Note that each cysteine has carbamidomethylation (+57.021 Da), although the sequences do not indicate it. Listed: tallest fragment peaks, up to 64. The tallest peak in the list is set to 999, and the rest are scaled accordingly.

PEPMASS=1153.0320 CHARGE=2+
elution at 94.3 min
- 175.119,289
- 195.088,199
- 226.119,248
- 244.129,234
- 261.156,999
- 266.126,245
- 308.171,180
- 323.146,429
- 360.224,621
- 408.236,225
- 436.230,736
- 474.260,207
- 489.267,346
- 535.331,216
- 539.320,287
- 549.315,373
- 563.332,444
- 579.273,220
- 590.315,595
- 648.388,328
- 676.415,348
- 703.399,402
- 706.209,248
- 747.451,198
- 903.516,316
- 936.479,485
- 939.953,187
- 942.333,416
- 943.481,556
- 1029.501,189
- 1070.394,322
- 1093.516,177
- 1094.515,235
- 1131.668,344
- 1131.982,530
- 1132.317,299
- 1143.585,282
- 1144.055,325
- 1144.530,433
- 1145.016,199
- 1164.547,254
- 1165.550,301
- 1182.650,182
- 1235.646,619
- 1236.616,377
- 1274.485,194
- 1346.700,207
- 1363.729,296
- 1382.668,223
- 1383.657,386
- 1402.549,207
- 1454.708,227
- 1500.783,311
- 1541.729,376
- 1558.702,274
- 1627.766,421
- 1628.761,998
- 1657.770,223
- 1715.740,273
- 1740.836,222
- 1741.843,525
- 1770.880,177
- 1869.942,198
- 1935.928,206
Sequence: CSGN[Deamidated]GGGDVHQGFQSLLTEVNK 95%
Mods: deamidation on N4
Formula: C95H149N29O36S
Mass error: +2.3 ppm
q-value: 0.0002
Precursor neutral mass: 2304.049 Da
Order taken from the database: C1-S2, G3-N4, G5-D8, G12-F13, S15-L16, N21-K22
Fragment annotation:
261.16 → y2
360.22 → y3
489.27 → y4
590.32 → y5
703.40 → y6
903.52 → y8
1363.73 → y12
1500.78 → y13
943.48 → y18(2+)
1029.50 → y20(2+)
706.21 → b8
942.33 → b10
1070.39 → b11
1274.49 → b13
1402.55 → b14
1715.74 → b17
244.13 → y2-NH3
1346.70 → y12-NH3
1144.53 → precursor-NH3(2+)
323.15 → internal HQG

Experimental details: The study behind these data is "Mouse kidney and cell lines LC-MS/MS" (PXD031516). This one is from Mus musculus. Sample conditions: genotype: wild type. For digestion, trypsin was used. Fragmentation was carried out by HCD.